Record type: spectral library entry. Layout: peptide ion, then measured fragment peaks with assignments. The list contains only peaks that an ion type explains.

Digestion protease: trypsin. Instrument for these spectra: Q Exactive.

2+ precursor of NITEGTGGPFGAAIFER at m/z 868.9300
155.081:13 <internal-GP>
175.119:30 <y1>
200.140:100 <a2>
203.102:7 <internal-TE-CO>
211.108:10 <b2-NH3>
228.135:40 <b2>
231.099:8 <internal-TE>
302.149:9 <internal-GPF>
304.162:11 <y2>
311.172:28 <b3-H2O>
451.229:30 <y3>
564.310:12 <y4>
763.398:40 <y7>
860.416:12 <precursor-NH3++>
1007.535:38 <y9>
1064.557:32 <y10>
1121.572:57 <y11>
1279.655:59 <y13>
1408.694:29 <y14>
1509.744:32 <y15>
Confidence: 99%

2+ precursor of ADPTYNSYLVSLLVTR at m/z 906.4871
159.077:7 <a2>
171.113:31 <internal-PT-CO>
173.128:5 <internal-SL-CO>
175.119:32 <y1>
181.097:21 <internal-PT-H2O>
185.166:9 <internal-LV-CO>
199.108:28 <internal-PT>
201.124:7 <internal-SL>
213.088:10 <internal-DP>
213.159:7 <internal-LV>
227.176:6 <internal-LL>
276.165:9 <y2>
284.122:7 <b3>
367.161:12 <b4-H2O>
375.235:11 <y3>
476.215:11 <internal-PTYN>
488.320:7 <y4>
530.231:9 <b5-H2O>
563.248:8 <internal-PTYNS>
688.438:57 <y6>
787.508:56 <y7>
804.935:11 <y14-NH3++>
813.450:12 <y14++>
900.587:56 <y8>
1063.656:34 <y9>
1150.687:55 <y10>
1264.730:100 <y11>
1427.788:42 <y12>
1528.851:12 <y13>
Confidence: 90%